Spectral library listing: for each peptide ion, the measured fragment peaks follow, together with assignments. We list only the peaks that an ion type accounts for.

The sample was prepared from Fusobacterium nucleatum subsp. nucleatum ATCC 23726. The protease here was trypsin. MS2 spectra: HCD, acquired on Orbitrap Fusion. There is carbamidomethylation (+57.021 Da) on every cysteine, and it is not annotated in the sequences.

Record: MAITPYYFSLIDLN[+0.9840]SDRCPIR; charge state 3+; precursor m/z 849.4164
175.090	37	a2
175.119	21	y1
203.085	70	b2
268.166	23	int. AIT-H2O
286.177	15	int. AIT
316.169	25	b3
351.199	12	y5²⁺
417.218	15	b4
424.188	24	int. PYY
452.228	47	y7²⁺
566.284	42	y9²⁺
701.388	34	y5
780.398	20	y13²⁺
853.932	30	y14²⁺
885.441	18	y7-H2O
886.430	12	y7-NH3
903.449	35	y7
935.466	44	y15²⁺
1016.996	20	y16²⁺
1018.483	12	y8
1065.521	100	y17²⁺
1113.548	12	y9-H2O
1116.045	20	y18²⁺
1131.564	19	y9
Confidence in the match: 99%